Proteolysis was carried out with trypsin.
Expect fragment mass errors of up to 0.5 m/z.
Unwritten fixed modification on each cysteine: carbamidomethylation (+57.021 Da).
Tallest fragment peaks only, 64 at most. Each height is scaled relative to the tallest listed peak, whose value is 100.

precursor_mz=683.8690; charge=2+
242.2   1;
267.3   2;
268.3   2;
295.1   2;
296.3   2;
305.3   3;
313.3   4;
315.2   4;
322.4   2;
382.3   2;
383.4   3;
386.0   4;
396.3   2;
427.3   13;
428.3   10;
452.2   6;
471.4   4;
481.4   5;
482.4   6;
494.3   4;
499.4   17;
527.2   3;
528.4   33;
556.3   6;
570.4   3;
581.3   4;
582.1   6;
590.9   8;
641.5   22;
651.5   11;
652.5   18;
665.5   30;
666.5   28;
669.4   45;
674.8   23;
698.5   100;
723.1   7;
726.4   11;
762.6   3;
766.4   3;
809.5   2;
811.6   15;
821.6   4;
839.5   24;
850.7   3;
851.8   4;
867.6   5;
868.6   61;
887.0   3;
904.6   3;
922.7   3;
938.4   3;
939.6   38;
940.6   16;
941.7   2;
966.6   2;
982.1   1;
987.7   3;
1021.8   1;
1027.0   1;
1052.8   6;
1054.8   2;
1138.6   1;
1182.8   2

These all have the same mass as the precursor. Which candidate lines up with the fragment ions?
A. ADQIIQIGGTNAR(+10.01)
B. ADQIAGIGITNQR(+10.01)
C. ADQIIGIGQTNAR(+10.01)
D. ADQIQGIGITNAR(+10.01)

Choose B, ADQIAGIGITNQR(+10.01). A count of matched b and y ions gives 12 for A, 20 for B, 8 for C and 12 for D.

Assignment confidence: very strong, 99%
Interpreted peaks: y2-NH3 (296.3), y2 (313.3), b3 (315.2), y3 (427.3), b4 (428.3), a5 (471.4), b5-H2O (481.4), b5-NH3 (482.4), b5 (499.4), y4 (528.4), b6 (556.3), y11²⁺ (590.9), y5 (641.5), b7-H2O (651.5), b7-NH3 (652.5), b7 (669.4), prec-H2O²⁺ (674.8), y6 (698.5), b8 (726.4), y7 (811.6), b9-H2O (821.6), b9 (839.5), y8-H2O (850.7), y8 (868.6), y9 (939.6), b10 (940.6), b10+i (941.7), y10 (1052.8), b11 (1054.8), b12 (1182.8)